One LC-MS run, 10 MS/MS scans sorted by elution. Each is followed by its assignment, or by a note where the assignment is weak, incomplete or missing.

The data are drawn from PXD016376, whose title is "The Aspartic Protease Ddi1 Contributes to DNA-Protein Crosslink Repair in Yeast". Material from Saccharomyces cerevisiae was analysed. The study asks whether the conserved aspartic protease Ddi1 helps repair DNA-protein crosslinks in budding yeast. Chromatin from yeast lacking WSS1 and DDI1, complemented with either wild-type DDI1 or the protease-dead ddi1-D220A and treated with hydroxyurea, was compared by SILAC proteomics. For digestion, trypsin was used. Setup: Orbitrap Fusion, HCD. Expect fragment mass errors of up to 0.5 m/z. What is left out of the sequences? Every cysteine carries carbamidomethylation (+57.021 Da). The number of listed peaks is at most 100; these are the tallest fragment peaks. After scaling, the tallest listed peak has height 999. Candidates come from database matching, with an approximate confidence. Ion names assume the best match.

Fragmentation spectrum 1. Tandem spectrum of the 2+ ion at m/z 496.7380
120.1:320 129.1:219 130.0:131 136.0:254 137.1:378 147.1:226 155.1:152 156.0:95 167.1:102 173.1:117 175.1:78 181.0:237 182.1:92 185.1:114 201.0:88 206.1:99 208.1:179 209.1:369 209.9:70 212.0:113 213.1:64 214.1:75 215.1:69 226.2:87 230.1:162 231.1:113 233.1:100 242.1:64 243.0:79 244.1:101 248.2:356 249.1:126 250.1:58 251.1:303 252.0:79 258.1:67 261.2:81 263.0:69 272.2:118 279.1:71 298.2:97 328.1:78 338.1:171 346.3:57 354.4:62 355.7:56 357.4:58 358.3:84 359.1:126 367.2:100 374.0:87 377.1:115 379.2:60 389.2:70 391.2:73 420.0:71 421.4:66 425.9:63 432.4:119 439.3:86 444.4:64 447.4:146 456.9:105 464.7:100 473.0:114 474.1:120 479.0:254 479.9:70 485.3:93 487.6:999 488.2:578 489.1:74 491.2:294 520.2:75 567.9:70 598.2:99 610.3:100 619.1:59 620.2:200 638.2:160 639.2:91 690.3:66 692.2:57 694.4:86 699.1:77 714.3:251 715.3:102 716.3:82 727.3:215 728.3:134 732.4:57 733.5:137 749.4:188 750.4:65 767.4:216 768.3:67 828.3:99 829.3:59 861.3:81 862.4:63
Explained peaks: 147.1 = y1 +K, 248.2 = y2 +T, 377.1 = y3 +E, 491.2 = y4 +N, 638.2 = y5 +F, 767.4 = y6 +E, 226.2 = b2 +QP, 129.1 = y1-H2O, 230.1 = y2-H2O, 208.1 = b2-H2O, 209.1 = b2-NH3, 338.1 = b3-NH3, 727.3 = b6-H2O, 828.3 = b7-H2O, 487.6 = precursor-H2O^2, 120.1 = imm(F), 768.3 = y6 M+1
Top hit: QPEFNETK (0.99)
Calculated mass: 991.4611 Da; Precursor neutral mass: 991.461 Da; Stretches of unproven order: Q1-P2

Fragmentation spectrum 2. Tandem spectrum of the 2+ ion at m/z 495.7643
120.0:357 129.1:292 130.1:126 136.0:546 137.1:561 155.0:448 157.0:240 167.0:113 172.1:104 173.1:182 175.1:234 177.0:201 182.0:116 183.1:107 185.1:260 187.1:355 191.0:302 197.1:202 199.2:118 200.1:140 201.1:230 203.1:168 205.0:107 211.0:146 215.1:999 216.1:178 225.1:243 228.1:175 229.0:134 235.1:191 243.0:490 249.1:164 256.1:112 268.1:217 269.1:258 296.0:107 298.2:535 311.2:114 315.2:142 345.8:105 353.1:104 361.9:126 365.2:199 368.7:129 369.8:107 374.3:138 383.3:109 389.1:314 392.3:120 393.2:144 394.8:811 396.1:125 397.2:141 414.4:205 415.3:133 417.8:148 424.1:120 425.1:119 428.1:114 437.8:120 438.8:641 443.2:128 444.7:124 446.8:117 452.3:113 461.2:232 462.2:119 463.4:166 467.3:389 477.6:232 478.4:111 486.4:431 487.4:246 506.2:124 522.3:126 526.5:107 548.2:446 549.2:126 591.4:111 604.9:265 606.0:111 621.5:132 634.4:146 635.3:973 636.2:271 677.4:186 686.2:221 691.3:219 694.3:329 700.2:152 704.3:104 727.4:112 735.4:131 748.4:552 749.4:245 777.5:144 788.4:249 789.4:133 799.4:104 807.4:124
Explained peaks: 175.1 = y1 +R, 374.3 = y3 +AQ, 461.2 = y4 +S, 548.2 = y5 +S, 635.3 = y6 +S, 748.4 = y7 +L, 243.0 = b2 +EL, 443.2 = b4 +LS, 225.1 = b2-H2O, 799.4 = b8-NH3, 215.1 = a2, 486.4 = precursor-H2O^2, 549.2 = y5 M+1, 636.2 = y6 M+1, 749.4 = y7 M+1
Top hit: ELLSSSAQR (0.90)
Calculated mass: 989.5142 Da; Precursor neutral mass: 989.514 Da; Stretches of unproven order: E1-L2, A7-Q8

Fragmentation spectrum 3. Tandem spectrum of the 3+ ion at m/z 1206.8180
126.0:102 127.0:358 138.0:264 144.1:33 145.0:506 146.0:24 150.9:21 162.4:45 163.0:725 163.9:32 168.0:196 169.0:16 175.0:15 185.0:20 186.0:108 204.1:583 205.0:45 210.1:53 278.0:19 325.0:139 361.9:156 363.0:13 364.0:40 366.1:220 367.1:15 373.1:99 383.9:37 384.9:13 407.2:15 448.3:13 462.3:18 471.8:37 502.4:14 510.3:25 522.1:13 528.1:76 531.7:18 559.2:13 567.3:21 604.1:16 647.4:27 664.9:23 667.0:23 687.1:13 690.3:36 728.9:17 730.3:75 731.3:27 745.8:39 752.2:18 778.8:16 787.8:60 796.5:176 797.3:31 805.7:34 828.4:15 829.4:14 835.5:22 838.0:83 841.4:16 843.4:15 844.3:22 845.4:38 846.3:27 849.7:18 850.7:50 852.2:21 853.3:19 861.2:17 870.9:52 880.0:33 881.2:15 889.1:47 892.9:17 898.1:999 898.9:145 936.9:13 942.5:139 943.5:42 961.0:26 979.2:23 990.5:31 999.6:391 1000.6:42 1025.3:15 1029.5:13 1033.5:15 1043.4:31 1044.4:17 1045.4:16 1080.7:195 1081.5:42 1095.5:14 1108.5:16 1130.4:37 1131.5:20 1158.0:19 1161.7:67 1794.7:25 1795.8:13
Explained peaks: nothing assigned
Top hit: unidentified
Precursor neutral mass: 3617.432 Da

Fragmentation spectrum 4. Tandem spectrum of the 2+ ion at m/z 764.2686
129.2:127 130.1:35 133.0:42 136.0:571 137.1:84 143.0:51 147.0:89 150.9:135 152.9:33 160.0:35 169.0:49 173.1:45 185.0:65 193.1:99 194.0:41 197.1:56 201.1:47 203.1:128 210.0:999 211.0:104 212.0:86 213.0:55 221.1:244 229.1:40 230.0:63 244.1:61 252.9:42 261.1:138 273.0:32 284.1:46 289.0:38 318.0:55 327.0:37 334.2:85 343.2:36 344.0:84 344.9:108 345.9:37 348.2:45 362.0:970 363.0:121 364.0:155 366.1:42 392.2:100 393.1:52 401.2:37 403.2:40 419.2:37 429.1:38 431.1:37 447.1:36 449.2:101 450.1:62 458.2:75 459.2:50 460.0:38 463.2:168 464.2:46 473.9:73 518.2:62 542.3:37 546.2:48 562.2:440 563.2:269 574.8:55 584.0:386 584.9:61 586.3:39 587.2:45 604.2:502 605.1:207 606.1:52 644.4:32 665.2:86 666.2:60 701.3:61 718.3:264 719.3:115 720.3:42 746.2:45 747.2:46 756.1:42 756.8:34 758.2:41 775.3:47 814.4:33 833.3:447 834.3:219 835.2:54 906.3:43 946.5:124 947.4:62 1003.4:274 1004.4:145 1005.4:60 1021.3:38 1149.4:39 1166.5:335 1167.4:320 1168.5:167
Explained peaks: nothing assigned
Top hit: no peptide assigned
Precursor neutral mass: 1526.523 Da

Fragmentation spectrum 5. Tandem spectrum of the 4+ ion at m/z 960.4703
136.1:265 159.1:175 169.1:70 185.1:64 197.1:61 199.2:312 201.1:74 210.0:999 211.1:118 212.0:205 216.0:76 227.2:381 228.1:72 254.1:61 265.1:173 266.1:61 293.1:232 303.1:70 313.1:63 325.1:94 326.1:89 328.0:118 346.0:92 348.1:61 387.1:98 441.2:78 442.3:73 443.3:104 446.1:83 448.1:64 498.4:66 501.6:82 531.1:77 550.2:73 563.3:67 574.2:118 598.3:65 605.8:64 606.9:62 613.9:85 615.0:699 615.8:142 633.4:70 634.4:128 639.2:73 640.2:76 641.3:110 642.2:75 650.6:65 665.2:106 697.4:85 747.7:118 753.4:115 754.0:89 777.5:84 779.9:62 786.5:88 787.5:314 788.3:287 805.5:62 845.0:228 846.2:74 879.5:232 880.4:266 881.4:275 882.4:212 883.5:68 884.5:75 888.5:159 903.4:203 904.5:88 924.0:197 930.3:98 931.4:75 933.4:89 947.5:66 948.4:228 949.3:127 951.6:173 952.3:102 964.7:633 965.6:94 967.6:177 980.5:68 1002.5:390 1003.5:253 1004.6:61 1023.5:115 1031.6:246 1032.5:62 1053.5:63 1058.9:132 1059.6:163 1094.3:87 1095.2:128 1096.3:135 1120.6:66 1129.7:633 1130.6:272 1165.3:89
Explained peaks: 563.3 = y5, 952.3 = y9, 697.4 = y13^2, 845.0 = y16^2 +PVV, 924.0 = y18^2 +AS, 967.6 = y19^2 +S, 1031.6 = y20^2 +Q, 1129.7 = y22^2 +PV, 964.7 = y28^3, 159.1 = b2 +AS, 387.1 = b4 +LD, 550.2 = b5 +Y, 665.2 = b6 +D, 948.4 = b9 +PSV, 254.1 = b3-H2O, 1165.3 = y23^2 or b23-H2O^2, 136.1 = imm(Y), 949.3 = b9 M+1
Top hit: ASLDYDPSVPNTSYAPVQSASPVVKPTDNTSSSSNKK (0.99)
Calculated mass: 3837.8545 Da; Precursor neutral mass: 3837.852 Da; Stretches of unproven order: A1-S2, L3-D4, P7-V9, P10-A15, P16-V17, A20-S21, P22-V24, K25-D28, N29-S32, S33-K37

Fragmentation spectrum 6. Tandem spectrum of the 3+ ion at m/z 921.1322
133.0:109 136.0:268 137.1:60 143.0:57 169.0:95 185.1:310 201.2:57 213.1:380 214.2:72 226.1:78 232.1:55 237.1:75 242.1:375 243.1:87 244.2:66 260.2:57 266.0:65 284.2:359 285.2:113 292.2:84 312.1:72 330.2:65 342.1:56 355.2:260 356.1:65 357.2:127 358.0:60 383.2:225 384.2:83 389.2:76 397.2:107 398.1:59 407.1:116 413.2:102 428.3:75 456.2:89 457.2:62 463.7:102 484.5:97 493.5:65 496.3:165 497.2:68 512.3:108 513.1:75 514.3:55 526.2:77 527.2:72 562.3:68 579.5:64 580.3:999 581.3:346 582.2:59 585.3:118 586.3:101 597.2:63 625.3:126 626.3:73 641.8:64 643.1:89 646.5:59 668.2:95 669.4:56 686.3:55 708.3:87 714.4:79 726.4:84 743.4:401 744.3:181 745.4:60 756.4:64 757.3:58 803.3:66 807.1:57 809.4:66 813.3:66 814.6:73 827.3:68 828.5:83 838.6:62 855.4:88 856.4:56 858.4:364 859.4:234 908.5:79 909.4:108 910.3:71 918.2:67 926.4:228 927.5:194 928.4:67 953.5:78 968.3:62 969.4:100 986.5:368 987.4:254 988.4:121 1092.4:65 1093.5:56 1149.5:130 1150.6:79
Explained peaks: nothing assigned
Top hit: unidentified
Precursor neutral mass: 2760.375 Da

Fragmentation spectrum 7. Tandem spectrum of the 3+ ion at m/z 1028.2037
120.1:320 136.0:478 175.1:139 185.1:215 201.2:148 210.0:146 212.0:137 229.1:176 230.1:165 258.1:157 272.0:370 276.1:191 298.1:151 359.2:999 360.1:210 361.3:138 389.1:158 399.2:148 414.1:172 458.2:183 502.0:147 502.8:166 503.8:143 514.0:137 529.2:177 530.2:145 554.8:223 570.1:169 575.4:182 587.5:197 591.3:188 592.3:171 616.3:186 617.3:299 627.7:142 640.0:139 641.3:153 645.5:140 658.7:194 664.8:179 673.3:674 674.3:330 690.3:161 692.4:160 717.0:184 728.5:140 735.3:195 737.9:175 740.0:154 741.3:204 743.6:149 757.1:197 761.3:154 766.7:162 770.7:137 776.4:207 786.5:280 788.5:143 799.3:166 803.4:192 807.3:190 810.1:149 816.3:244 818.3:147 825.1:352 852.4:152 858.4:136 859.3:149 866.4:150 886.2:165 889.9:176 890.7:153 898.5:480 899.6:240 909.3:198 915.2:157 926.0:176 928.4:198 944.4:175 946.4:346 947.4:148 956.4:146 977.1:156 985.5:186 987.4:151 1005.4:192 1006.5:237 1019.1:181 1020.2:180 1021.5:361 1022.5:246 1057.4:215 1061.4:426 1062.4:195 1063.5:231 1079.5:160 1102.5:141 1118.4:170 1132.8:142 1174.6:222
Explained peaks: 175.1 = y1 +R, 272.0 = y2 +P, 359.2 = y3 +S, 458.2 = y4 +V, 529.2 = y5 +A, 616.3 = y6 +S, 673.3 = y7 +G, 786.5 = y8 +I, 946.4 = y9 +C, 1061.4 = y10 +D, 1174.6 = y11 +L, 1021.5 = b10, 825.1 = b16^2, 898.5 = b17^2 +F, 928.4 = y9-H2O, 120.1 = imm(F), 674.3 = y7 M+1, 947.4 = y9 M+1, 1022.5 = b10 M+1, 1062.4 = y10 M+1
Top hit: VAQLGHLNSTPTVTTQFILDCIGSAVSPR (0.99)
Calculated mass: 3081.5917 Da; Precursor neutral mass: 3081.589 Da; Stretches of unproven order: V1-T10, P11-Q16

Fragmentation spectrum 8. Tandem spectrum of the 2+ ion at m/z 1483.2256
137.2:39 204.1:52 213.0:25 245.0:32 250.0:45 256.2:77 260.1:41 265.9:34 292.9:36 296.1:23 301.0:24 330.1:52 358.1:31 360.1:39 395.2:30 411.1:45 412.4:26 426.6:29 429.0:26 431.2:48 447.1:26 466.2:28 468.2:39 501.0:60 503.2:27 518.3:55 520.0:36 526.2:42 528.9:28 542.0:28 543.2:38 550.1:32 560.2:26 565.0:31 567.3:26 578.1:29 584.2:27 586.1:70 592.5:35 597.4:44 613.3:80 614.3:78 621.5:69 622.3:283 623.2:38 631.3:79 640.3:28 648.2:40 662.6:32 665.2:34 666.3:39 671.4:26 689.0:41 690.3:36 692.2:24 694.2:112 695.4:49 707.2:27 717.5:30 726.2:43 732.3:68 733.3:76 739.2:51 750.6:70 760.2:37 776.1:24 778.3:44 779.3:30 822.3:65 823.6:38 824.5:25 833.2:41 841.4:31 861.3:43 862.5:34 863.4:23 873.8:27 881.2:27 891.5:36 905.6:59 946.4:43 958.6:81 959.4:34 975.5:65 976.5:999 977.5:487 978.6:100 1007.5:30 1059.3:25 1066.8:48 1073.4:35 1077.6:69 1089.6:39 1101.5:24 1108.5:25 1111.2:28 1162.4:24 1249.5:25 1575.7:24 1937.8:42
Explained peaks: nothing assigned
Top hit: none found
Precursor neutral mass: 2964.437 Da

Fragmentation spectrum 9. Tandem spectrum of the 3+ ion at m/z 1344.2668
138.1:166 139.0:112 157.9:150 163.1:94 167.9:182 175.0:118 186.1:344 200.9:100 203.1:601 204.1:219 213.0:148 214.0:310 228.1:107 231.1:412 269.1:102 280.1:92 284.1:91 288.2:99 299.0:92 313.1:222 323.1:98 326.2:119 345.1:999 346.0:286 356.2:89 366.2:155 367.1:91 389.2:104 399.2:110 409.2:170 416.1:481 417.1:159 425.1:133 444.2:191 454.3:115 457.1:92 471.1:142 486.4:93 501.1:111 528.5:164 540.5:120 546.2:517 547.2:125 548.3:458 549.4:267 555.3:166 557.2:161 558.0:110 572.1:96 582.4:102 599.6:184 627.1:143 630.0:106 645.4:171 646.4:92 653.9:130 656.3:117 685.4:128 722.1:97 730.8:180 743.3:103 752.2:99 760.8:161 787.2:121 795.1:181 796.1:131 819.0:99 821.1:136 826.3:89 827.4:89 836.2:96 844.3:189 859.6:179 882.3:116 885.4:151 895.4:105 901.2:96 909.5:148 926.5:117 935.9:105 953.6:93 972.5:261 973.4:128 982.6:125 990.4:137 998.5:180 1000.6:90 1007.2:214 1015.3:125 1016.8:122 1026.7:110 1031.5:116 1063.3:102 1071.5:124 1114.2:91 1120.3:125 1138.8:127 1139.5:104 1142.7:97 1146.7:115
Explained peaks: nothing assigned
Top hit: no peptide assigned
Precursor neutral mass: 4029.779 Da

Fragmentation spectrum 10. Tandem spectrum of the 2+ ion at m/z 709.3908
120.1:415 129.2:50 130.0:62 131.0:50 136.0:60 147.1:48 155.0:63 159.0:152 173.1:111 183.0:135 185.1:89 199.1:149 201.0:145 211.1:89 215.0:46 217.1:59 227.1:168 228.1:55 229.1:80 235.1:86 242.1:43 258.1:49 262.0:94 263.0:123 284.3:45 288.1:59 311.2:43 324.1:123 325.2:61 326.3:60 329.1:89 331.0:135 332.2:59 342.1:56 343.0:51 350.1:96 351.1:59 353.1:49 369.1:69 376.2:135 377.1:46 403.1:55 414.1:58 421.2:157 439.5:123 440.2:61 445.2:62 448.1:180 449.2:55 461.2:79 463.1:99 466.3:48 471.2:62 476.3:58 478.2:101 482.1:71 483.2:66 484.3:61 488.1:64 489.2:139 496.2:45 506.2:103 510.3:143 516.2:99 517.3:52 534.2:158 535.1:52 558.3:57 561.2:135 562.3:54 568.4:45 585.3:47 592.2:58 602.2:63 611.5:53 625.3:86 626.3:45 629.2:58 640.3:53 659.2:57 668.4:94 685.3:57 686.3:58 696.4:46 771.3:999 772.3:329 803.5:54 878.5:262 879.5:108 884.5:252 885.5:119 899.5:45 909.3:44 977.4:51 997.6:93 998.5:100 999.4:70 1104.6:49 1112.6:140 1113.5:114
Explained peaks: 147.1 = y1 +K, 262.0 = y2 +D, 448.1 = y3 +W, 561.2 = y4 +L, 771.3 = y6 +PI, 884.5 = y7 +I, 997.6 = y8 +L, 1112.6 = y9 +D, 421.2 = b4, 534.2 = b5 +L, 130.0 = y1-NH3, 288.1 = b3-H2O, 403.1 = b4-H2O, 516.2 = b5-H2O, 629.2 = b6-H2O, 506.2 = a5, 120.1 = imm(F), 449.2 = y3 M+1, 535.1 = b5 M+1, 562.3 = y4 M+1, 772.3 = y6 M+1, 885.5 = y7 M+1, 1113.5 = y9 M+1
Top hit: ASFDLIPILWDK (0.99)
Calculated mass: 1416.7653 Da; Precursor neutral mass: 1416.767 Da; Stretches of unproven order: A1-F3, P7-I8